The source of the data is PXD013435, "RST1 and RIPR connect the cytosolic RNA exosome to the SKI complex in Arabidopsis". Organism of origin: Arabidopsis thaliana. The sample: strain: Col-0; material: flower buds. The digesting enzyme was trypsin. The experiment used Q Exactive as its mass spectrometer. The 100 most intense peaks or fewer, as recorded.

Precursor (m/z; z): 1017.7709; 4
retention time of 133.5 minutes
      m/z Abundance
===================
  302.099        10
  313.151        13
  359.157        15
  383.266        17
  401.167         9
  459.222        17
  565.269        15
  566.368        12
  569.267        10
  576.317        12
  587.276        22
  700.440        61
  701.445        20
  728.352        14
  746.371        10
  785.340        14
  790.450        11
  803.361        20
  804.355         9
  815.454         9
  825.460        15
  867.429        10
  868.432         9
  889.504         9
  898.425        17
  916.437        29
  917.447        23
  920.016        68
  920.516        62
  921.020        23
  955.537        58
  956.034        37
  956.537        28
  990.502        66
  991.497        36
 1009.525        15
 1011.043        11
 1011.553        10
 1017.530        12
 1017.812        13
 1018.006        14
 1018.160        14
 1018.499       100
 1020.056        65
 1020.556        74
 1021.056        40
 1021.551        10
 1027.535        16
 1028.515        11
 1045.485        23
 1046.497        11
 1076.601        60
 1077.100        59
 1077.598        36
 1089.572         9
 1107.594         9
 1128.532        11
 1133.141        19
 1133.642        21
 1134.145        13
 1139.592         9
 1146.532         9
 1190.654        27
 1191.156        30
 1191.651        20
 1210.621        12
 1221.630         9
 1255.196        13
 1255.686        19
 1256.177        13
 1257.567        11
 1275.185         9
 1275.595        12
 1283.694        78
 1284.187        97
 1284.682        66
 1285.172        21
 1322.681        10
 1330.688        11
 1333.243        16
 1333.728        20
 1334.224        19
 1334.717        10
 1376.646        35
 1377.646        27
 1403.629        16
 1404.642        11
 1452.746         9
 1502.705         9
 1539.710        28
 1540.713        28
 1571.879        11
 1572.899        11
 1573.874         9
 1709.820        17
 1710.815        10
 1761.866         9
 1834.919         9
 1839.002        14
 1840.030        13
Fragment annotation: internal-GED at 302.099; b4-H2O at 313.151; internal-TEQ at 359.157; internal-VGED at 401.167; b5 at 459.222; b6-H2O at 569.267; b6 at 587.276; y6 at 700.440; y6 isotope at 701.445; b8-H2O at 785.340; b8 at 803.361; y7 at 815.454; b9-H2O at 898.425; b9 at 916.437; b9 isotope at 917.447; y16++ at 920.016; y16++ isotope at 920.516; y16++ 2nd isotope at 921.020; y17++ at 955.537; y17++ isotope at 956.034; y17++ 2nd isotope at 956.537; y18-H2O++ at 1011.043; y18-H2O++ isotope at 1011.553; y18++ at 1020.056; y18++ isotope at 1020.556; y18++ 2nd isotope at 1021.056; y18++ 3rd isotope at 1021.551; b10 at 1045.485; b10 isotope at 1046.497; y19++ at 1076.601; y19++ isotope at 1077.100; y19++ 2nd isotope at 1077.598; b11-H2O at 1128.532; y20++ at 1133.141; y20++ isotope at 1133.642; y20++ 2nd isotope at 1134.145; b11 at 1146.532; y21++ at 1190.654; y21++ isotope at 1191.156; y21++ 2nd isotope at 1191.651; y22++ at 1255.196; b12-H2O at 1257.567; y23-NH3++ at 1275.185; b12 at 1275.595; y23++ at 1283.694; y23++ isotope at 1284.187; y23++ 2nd isotope at 1284.682; y24++ at 1333.243; b13 at 1403.629; b13 isotope at 1404.642; y26-H2O++ at 1452.746; b14 at 1502.705; y16 at 1839.002
Best hit: SATAQQSEIETEQVGEDLLEAPLLQEEKSVDPTKQVK - 99%
Elemental formula: C173H287N45O67; Theoretical neutral mass: 4067.0434 Da; Precursor mass error: +2.7 ppm; Bonds covered: 18 of 36; Precursor neutral mass: 4067.054 Da
Probable second peptide in the scan: IVIGLYGDDVPQTVENFR [z=2] - b4 at 383.266; y8 at 990.502; y9 at 1089.572; y12 at 1376.646; y13 at 1539.710; y15 at 1709.820